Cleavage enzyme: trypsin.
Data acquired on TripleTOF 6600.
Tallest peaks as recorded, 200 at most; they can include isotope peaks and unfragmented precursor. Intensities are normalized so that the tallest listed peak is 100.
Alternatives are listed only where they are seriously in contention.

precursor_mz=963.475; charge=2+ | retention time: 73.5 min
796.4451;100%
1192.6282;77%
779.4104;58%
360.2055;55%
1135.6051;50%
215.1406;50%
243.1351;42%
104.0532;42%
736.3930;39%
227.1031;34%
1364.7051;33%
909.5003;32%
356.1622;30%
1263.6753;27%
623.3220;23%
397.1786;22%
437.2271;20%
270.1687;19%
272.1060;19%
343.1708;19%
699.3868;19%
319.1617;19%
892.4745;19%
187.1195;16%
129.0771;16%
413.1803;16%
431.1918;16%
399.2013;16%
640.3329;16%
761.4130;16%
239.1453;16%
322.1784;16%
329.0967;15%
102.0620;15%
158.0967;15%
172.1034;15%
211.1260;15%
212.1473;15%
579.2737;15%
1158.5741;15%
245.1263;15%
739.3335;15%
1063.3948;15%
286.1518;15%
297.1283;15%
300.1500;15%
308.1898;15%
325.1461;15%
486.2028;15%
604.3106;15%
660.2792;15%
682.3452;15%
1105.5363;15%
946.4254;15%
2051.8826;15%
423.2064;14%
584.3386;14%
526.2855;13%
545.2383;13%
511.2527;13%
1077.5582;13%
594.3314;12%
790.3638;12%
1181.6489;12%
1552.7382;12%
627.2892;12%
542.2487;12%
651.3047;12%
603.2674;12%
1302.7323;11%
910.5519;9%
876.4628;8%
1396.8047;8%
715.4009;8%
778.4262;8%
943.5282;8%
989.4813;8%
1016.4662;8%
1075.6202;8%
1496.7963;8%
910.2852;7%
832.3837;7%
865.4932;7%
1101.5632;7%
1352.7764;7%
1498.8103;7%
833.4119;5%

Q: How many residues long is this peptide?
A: The peptide has 18 residues.

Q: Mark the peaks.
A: immonium M (104.0532), a2 (215.1406), int PE (227.1031), b2 (243.1351), y2-NH3 (286.1518), y3-NH3 (343.1708), b3-H2O (356.1622), y3 (360.2055), b4-H2O (413.1803), b4 (431.1918), y12-H2O(2+) (623.3220), y6-NH3 (682.3452), y6 (699.3868), y7-H2O (778.4262), y7-NH3 (779.4104), y7 (796.4451), y16-H2O(2+) (833.4119), y8-NH3 (892.4745), y8 (909.5003), y10 (1135.6051), y11 (1192.6282), y12 (1263.6753), y13 (1364.7051)

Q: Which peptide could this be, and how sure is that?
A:
* EIMGMTAGPELPPLEGQR (0.99)